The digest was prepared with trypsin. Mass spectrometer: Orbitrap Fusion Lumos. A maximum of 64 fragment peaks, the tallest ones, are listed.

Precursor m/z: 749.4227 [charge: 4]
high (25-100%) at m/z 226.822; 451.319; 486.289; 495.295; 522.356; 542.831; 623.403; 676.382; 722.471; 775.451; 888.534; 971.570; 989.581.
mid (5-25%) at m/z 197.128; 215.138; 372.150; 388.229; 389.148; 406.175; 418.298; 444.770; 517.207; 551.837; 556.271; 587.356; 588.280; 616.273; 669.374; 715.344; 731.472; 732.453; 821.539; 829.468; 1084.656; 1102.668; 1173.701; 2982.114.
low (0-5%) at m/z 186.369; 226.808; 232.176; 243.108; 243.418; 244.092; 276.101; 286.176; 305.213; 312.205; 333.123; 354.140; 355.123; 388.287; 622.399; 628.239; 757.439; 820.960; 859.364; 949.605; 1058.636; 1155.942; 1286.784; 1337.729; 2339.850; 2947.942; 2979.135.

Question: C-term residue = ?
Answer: The residue is lysine (K).

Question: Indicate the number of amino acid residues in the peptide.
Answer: 22 residues in total.

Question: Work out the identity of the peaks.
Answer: 451.319 [y(1) +K(tmtpro)] | 522.356 [y(2) +A] | 623.403 [y(3) +T] | 312.205 [y(3) 2+] | 722.471 [y(4) +V] | 821.539 [y(5) +V] | 949.605 [y(6) +Q] | 1337.729 [y(10)] | 669.374 [y(10) 2+] | 418.298 [b(1) +(tmtpro)-I] | 676.382 [b(3) +EE] | 775.451 [b(4) +V] | 888.534 [b(5) +L] | 989.581 [b(6) +T] | 1102.668 [b(7) +L] | 1173.701 [b(8) +A] | 1286.784 [b(9) +L] | 757.439 [b(4)-H2O] | 971.570 [b(6)-H2O] | 1084.656 [b(7)-H2O] | 197.128 [int(LT-H2O)] | 215.138 [int(LT)] | 243.108 [int(QN)] | 244.092 [int(NE)] | 276.101 [int(M(ox)Q)] | 286.176 [int(TLA)] | 333.123 [int(GM(ox)Q)] | 354.140 [int(QNE-H2O)] | 372.150 [int(QNE)] | 389.148 [int(PSGM(ox))] | 517.207 [int(PSGM(ox)Q)] | 616.273 [int(PSGM(ox)QV)] | 305.213 [cleaved tag]

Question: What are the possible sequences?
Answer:
- (tmtpro)-IEEVLTLALQNEPSGM(ox)QVVTAK(tmtpro) (0.99)

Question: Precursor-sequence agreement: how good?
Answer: Calc. m/z 749.4224, error +0.4 ppm.

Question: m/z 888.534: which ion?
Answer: That's b(5) at m/z 888.534, in other words the first 5 residues (IEEVL), charge 1+.

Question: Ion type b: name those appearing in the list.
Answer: b1, b3, b4, b5, b6, b7, b8 and b9.